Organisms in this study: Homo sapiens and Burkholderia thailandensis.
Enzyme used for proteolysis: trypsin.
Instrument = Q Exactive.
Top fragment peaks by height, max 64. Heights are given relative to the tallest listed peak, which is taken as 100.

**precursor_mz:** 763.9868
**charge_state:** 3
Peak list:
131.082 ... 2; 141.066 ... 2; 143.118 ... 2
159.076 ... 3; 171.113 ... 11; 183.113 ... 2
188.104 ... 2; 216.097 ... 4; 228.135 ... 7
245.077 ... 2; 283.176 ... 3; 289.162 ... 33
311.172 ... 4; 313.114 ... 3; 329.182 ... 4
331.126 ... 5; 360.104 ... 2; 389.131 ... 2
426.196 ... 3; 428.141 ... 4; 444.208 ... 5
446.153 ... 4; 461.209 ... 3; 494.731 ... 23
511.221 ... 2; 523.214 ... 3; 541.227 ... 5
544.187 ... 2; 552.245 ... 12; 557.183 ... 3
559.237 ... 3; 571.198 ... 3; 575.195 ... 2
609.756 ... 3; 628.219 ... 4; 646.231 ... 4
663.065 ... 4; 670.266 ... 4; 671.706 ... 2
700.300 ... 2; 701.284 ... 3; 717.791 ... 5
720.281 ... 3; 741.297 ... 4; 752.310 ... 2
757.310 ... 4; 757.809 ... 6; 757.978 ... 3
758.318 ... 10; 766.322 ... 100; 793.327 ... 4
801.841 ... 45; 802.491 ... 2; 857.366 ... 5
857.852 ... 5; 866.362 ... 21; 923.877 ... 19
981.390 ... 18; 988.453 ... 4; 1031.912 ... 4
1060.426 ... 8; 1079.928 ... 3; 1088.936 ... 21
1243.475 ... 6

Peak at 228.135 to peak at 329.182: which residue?
A residue mass of 101.048, that of threonine (T), matches the observed gap of 101.047.

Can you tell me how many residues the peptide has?
It has 23 residues.

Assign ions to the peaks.
y3 +GRG 289.162
y5 +GD 461.209
y10 988.453
y10(2+) 494.731
y11(2+) +D 552.245
y12(2+) +D 609.756
y14(2+) +SE 717.791
y15(2+) +P 766.322
y16(2+) +A 801.841
y17(2+) +E 866.362
y18(2+) +D 923.877
y19(2+) +D 981.390
y20(2+) +T 1031.912
y21(2+) +G 1060.426
y22(2+) +G 1088.936
b2 +IG 171.113
b3 +G 228.135
b4 +T 329.182
b5 +D 444.208
b6 +D 559.237
y15-18(2+) 757.310
y15-17(2+) 757.809
y16-17(2+) 793.327
y17-17(2+) 857.852
y22-18(2+) 1079.928
b4-18 311.172
b5-18 426.196
b6-18 541.227
b7-18 670.266
a2 143.118
prec-18(3+) 757.978
prec-17(3+) 758.318
int. GT-28 131.082
int. GT-18 141.066
int. GT 159.076
int. GGT 216.097
int. DE 245.077
int. GGTD 331.126
int. DDE 360.104
int. GTDD 389.131
int. PSEDD 544.187

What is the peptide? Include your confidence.
IGGTDDEAPSEDDAGNREGDGRG
Match confidence: secure
Other candidates: nothing close